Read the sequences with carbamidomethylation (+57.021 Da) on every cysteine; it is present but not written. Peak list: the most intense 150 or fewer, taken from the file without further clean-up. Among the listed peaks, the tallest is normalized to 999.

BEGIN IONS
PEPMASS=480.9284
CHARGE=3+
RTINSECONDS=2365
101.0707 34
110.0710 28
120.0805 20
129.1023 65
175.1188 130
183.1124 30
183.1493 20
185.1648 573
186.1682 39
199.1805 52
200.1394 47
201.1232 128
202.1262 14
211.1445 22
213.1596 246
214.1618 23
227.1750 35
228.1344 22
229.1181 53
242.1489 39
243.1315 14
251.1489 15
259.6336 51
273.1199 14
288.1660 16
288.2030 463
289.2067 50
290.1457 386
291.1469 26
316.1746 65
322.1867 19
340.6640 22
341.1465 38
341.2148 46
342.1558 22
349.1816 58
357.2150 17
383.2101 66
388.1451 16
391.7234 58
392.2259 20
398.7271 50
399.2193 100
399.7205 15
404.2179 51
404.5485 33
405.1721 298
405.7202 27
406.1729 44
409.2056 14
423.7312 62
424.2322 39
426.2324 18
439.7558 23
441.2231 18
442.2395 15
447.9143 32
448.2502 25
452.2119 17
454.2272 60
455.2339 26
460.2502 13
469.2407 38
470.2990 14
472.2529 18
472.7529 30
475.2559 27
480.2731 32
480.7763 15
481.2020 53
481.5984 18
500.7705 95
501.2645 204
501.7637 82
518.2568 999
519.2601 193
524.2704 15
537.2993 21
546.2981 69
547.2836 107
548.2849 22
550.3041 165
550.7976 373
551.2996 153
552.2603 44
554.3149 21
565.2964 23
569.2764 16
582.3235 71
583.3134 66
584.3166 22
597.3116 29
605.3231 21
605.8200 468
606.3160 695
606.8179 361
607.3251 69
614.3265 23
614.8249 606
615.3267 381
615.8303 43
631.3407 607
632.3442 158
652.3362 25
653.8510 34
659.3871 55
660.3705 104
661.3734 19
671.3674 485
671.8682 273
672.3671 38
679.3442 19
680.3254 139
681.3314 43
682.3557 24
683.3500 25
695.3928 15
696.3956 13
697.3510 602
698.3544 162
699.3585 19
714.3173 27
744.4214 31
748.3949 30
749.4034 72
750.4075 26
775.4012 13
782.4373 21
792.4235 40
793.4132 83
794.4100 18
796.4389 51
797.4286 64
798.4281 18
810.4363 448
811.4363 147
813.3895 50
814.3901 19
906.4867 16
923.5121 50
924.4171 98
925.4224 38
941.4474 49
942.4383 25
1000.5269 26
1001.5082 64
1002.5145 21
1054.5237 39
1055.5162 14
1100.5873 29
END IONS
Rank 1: DLKPENILLDDR
Match confidence: 99%
Molecular formula: C62H105N17O22
Calculated monoisotopic mass: 1439.7620 Da
Backbone bonds with an ion: 9 of 11
Stretches of unproven order: D1-L2, P4-E5
Labelled peaks: 175.1188 is y1; 290.1457 is y2; 405.1721 is y3; 518.2568 is y4; 259.6336 is y4++; 631.3407 is y5; 316.1746 is y5++; 744.4214 is y6; 229.1181 is b2; 357.2150 is b3; 583.3134 is b5; 697.3510 is b6; 349.1816 is b6++; 810.4363 is b7; 405.7202 is b7++; 923.5121 is b8; 273.1199 is y2-NH3; 388.1451 is y3-NH3; 565.2964 is b5-H2O; 679.3442 is b6-H2O; 680.3254 is b6-NH3; 340.6640 is b6-NH3++; 792.4235 is b7-H2O; 793.4132 is b7-NH3; 906.4867 is b8-NH3; 201.1232 is a2; 782.4373 is a7; 475.2559 is parent-NH3+++; 341.1465 is internal PEN; 454.2272 is internal PENI; 469.2407 is internal KPEN; 202.1262 is a2 isotope; 291.1469 is y2 isotope; 406.1729 is y3 isotope; 455.2339 is internal PENI isotope; 519.2601 is y4 isotope; 584.3166 is b5 isotope; 632.3442 is y5 isotope; 681.3314 is b6-NH3 isotope; 698.3544 is b6 isotope; 699.3585 is b6 2nd isotope; 794.4100 is b7-NH3 isotope; 811.4363 is b7 isotope

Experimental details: Sample conditions: run type: standard. Peptides were fragmented with HCD. Sample: chemically synthesised peptides.